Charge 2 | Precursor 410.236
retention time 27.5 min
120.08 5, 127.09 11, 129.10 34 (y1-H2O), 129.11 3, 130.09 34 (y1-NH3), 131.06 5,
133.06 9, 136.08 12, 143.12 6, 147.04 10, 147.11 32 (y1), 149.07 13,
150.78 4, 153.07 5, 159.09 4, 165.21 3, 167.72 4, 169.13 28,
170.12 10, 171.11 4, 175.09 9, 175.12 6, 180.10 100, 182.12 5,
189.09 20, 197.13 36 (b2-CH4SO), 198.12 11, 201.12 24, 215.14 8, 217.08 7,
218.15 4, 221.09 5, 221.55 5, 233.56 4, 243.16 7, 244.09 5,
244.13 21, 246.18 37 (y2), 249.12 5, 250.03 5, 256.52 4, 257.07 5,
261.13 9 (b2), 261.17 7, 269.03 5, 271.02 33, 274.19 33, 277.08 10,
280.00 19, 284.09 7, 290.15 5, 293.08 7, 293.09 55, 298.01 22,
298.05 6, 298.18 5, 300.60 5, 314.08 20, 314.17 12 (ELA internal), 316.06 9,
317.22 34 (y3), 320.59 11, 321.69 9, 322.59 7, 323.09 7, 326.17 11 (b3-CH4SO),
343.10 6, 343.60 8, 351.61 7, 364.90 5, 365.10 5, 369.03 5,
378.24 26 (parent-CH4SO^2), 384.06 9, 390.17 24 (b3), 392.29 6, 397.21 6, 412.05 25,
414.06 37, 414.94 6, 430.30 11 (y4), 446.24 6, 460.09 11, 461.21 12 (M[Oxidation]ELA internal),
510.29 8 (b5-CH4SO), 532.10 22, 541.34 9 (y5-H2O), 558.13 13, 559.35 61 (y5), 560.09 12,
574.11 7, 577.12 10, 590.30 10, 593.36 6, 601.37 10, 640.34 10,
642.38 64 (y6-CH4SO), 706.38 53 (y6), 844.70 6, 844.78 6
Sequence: LM[Oxidation]ELAVK
Conf.: 99%
Other candidates: none
Molecular formula: C36H66N8O11S
Calculated monoisotopic mass: 818.4572 Da
Intensity explained: 35%
Order not fixed by the main ion series: none

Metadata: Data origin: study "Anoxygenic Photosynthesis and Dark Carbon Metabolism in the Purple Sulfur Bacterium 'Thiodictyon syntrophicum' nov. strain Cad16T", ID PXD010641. The sample was obtained from Candidatus Thiodictyon syntrophicum str. Cad16. Conditions of this sample: strain: Cad16T; genome: GCA_002813775.1; material: cells from in situ dialysis bag culture; medium: autotrophic Pfennig's medium II; setting: Lake Cadagno chemocline, in situ. Cleaved with trypsin. Fragment spectra were generated by HCD and measured on Q Exactive.